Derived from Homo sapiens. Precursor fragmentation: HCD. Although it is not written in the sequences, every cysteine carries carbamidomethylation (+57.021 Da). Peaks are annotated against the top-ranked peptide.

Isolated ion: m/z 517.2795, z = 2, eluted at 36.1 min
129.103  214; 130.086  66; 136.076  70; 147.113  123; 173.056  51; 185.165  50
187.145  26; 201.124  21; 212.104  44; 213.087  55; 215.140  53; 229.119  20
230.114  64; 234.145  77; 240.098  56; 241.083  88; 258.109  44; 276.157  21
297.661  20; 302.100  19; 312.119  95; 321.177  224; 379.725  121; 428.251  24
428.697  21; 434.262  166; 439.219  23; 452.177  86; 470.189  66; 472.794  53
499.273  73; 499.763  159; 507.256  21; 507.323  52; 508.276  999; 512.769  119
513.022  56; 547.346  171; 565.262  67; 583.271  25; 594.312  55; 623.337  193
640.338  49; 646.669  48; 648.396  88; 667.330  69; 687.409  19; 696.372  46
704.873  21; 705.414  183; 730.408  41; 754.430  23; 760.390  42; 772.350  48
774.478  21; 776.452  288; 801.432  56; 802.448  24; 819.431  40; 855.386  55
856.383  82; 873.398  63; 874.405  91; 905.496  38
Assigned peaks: 147.113 y(1) | 234.145 y(2) | 321.177 y(3) | 434.262 y(4) | 547.346 y(5) | 648.396 y(6) | 705.414 y(7) | 776.452 y(8) | 905.496 y(9) | 258.109 b(2) | 129.103 y(1)-H2O | 130.086 y(1)-NH3 | 687.409 y(7)-H2O | 379.725 y(8)-H2O^2 | 240.098 b(2)-H2O | 241.083 b(2)-NH3 | 312.119 b(3)-NH3 | 470.189 b(5)-NH3 | 583.271 b(6)-NH3 | 230.114 a(2) | 508.276 precursor-H2O^2 | 187.145 int. TL-CO | 201.124 int. LS | 215.140 int. TL
Candidates, best first:
  QEAGTLLSSK (99%)
PTMs: none; Precursor error: -0.7 ppm; Share of listed intensity explained: 60%; Backbone bonds with an ion: 9 of 9; Protein match: Ankyrin repeat and MYND domain-containing protein 2 (ANKMY2, Q8IV38); Position in protein: 26-35; Species: Homo sapiens; Observed mass: 1032.544 Da